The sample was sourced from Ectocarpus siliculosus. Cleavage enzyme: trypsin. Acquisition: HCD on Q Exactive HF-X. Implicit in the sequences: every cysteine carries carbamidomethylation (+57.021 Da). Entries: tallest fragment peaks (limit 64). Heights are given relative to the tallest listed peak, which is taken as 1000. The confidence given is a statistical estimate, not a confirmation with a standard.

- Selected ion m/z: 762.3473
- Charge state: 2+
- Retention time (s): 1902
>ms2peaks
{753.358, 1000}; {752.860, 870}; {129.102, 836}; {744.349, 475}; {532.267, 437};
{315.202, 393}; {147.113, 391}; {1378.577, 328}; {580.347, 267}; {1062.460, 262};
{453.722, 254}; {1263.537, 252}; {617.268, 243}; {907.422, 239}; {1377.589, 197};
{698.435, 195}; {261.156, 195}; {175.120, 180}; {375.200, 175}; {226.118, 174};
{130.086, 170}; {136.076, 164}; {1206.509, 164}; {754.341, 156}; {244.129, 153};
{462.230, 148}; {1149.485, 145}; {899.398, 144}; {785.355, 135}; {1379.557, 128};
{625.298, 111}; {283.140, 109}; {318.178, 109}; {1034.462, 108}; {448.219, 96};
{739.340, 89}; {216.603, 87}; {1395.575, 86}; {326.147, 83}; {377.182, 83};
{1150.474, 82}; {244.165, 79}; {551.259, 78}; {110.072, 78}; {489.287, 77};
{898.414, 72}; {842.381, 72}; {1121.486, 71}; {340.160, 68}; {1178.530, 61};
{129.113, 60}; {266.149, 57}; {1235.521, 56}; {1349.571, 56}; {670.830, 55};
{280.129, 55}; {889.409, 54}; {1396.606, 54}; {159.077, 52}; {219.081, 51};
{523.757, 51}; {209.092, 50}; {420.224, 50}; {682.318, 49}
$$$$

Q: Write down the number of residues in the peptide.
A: A total of 15 residues.

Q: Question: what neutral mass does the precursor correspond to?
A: Mass (neutral) 1522.680 Da, computed as (m/z − 1.00728) × 2.

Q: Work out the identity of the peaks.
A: {"y1": 147.113, "y2": 261.156, "y3": 318.178, "y4": 375.200, "y5": 462.230, "y6": 625.298, "y7": 682.318, "y8": 739.340, "y10": 907.422, "y11^2": 532.267, "b5": 617.268, "b7": 785.355, "b8": 842.381, "b9": 899.398, "b10": 1062.460, "b11": 1149.485, "b12": 1206.509, "b13": 1263.537, "b14": 1377.589, "y1-18": 129.102, "y1-17": 130.086, "y2-17": 244.129, "y10-18": 889.409, "y11-17^2": 523.757, "a12": 1178.530, "int. PAG": 226.118, "int. PAGG": 283.140, "R immonium": 129.113, "Y immonium": 136.076}

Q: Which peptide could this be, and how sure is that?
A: [Gln->pyro-Glu]-QYADRPAGGYSGGNK
P(correct): 0.99
Alternatives: none in contention

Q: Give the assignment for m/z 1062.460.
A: For m/z 1062.460, the assignment is b10: the first 10 residues (QYADRPAGGY), charge 1+.

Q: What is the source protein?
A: ABC transporter domain-containing protein (Esi_0366_0019, D7FZE8), residues 1671 to 1685.

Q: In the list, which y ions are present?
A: y1, y2, y3, y4, y5, y6, y7, y8, y10 and y11.

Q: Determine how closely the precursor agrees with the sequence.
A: m/z (calc) = 762.3473; error = 0.0 ppm.